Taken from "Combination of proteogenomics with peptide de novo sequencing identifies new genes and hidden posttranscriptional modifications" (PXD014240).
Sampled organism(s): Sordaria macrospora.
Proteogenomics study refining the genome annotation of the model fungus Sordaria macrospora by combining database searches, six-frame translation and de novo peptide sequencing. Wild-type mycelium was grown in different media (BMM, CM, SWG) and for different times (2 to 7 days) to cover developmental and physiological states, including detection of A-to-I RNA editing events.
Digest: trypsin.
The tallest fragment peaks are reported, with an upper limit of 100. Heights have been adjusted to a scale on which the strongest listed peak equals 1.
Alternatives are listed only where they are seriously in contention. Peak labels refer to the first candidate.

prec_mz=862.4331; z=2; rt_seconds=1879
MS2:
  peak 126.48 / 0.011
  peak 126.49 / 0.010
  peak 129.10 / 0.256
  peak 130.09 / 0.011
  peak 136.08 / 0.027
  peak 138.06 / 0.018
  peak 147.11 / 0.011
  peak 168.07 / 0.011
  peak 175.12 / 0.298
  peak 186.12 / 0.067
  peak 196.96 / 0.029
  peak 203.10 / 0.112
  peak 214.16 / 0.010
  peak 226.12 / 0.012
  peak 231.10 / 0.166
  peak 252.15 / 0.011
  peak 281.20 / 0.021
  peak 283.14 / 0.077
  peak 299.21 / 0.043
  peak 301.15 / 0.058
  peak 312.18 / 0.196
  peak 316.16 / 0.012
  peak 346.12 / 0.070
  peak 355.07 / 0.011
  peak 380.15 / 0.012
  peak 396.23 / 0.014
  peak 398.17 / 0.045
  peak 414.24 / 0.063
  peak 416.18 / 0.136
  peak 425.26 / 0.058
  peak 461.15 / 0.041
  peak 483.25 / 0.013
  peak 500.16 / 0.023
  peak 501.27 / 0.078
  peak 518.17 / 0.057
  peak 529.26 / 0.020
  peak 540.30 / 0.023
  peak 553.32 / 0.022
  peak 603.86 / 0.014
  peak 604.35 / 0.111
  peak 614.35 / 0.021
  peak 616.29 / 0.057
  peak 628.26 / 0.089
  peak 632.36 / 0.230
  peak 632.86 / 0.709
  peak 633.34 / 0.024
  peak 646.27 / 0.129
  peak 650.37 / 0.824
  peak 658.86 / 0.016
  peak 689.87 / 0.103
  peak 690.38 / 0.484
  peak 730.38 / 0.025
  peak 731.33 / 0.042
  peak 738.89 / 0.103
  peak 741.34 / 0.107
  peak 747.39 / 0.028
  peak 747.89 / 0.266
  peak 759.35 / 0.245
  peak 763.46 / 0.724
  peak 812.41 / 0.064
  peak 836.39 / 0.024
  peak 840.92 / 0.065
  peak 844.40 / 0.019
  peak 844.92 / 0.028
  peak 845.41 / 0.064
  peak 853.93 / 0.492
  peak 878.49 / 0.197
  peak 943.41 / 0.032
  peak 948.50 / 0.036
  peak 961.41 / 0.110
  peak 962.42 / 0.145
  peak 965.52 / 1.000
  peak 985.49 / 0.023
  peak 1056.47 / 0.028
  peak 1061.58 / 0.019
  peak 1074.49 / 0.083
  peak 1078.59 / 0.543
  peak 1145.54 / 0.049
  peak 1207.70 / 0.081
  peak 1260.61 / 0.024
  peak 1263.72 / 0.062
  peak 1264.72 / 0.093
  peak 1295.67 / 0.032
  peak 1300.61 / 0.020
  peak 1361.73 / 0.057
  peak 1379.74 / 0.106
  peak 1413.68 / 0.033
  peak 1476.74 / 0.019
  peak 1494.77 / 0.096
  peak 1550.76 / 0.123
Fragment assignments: 175.12 (y1), 312.18 (y2), 425.26 (y3), 553.32 (y4), 650.37 (y5), 763.46 (y6), 878.49 (y7), 965.52 (y8), 1078.59 (y9), 603.86 (y10²⁺), 1263.72 (y11), 632.36 (y11²⁺), 689.87 (y12²⁺), 747.39 (y13²⁺), 231.10 (b2), 346.12 (b3), 461.15 (b4), 518.17 (b5), 646.27 (b6), 759.35 (b7), 961.41 (b9), 1074.49 (b10), 633.34 (y5-NH3), 948.50 (y8-NH3), 1061.58 (y9-NH3), 1361.73 (y12-NH3), 1476.74 (y13-NH3), 500.16 (b5-H2O), 628.26 (b6-H2O), 741.34 (b7-H2O), 943.41 (b9-H2O), 1056.47 (b10-H2O), 203.10 (a2), 853.93 (precursor-NH3²⁺), 186.12 (internal GK), 226.12 (internal PQ), 299.21 (internal GKI), 301.15 (internal N(+0.98)GK), 414.24 (internal N(+0.98)GKI), 416.18 (internal DN(+0.98)GK), 1264.72 (y11 isotope)
Leading candidate: TEDN(+0.98)GKISDLPQLHR (0.99)
Elemental formula: C72H118N22O27
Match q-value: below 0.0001
Protein match: Cupin type-2 domain-containing protein (SMACR_03348, A0A8S8ZK08)
Organism: Sordaria macrospora
Precursor neutral mass: 1722.852 Da
Stretches of unproven order: T1-E2